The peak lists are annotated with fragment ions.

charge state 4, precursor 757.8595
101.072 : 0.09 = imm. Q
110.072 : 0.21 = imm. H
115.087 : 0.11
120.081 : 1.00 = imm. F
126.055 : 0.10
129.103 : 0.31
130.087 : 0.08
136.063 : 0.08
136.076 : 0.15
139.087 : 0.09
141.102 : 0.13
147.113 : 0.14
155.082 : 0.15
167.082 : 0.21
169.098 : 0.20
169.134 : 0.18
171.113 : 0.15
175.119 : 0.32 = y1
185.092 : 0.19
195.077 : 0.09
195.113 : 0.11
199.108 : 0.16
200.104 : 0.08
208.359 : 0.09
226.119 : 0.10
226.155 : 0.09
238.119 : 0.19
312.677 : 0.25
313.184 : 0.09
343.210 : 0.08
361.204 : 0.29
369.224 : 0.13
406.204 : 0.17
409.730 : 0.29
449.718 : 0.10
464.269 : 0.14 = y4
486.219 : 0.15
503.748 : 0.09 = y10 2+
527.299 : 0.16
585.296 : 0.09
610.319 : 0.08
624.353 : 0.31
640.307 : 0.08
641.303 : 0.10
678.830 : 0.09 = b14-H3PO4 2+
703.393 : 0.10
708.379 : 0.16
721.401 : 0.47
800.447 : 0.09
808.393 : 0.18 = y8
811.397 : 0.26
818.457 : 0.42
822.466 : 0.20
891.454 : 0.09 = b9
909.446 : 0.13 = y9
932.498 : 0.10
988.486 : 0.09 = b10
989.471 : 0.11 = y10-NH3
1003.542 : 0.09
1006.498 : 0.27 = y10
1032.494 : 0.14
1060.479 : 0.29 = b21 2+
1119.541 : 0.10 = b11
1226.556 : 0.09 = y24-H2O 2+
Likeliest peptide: IPGPGHGQFPMPAS[Phospho]PAFGPVPTSAADFAAR
Estimated confidence: 0.90
Close rivals: n/a
Chemical formula: C135H199N36O40PS; Error: -0.5 ppm; Bond coverage: 8 of 29; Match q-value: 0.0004; Measured neutral mass: 3027.409 Da; Order not shown by the fragments: I1-F9, P12-V20, S23-D26, F27-A29

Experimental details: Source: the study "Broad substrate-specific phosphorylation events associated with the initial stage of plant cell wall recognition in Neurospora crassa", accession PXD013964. The biological material was derived from Neurospora crassa. Sample conditions: strain: FGSC 2489; genotype: wild type; medium: Vogel's salts, pre-grown on 2% sucrose; treatment: D-galacturonic acid + L-rhamnose; dose: 1 mM each; time: 2 minute; extract: IMAC phosphopeptide enrichment. Digested with trypsin. Instrument of acquisition: Q Exactive.